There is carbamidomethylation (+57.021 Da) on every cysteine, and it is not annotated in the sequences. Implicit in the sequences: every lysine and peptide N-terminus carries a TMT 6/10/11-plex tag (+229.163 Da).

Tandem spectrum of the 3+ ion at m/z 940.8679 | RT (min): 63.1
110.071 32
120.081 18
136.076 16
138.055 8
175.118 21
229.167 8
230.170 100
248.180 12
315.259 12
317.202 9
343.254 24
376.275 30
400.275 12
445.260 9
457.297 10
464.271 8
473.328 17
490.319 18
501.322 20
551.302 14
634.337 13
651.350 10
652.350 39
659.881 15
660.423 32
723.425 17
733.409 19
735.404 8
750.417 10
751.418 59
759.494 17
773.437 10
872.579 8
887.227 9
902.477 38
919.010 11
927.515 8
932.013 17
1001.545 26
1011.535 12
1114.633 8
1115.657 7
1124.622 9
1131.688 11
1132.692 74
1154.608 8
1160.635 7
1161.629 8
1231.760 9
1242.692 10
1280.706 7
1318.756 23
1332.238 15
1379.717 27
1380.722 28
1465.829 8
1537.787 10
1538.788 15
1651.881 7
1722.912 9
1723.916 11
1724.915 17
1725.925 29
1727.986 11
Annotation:
376.275: y1 +K
735.404: y5
1318.756: y8 +PEK
659.881: y8²⁺
1465.829: y9 +F
733.409: y9²⁺
317.202: b1 +S
445.260: b2 +Q
773.437: b6
902.477: b7 +E
1001.545: b8 +V
1114.633: b9 +I
1242.692: b10 +Q
120.081: immonium F
230.170: intact tag
Best candidate: SQASGIEVIQLFPEKGNMGK
ID confidence: very strong, 99%
Elemental formula: C117[13C]12H213N28[15N]3O36S
Intensity explained: 29%
Backbone bonds with an ion: 11 of 19
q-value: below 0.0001
Source protein: Apoptosis-inducing factor 1, mitochondrial (Aifm1, Q9Z0X1)
Order taken from the database: A3-I6, P13-K15, G16-G19

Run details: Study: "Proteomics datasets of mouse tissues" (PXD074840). The sample under study is from Mus musculus. Sample details: strain: C57BL/6N; sex: male and female mixed in TMT set. Peptides were generated by digestion with trypsin. Instrument: Orbitrap Exploris 240, HCD.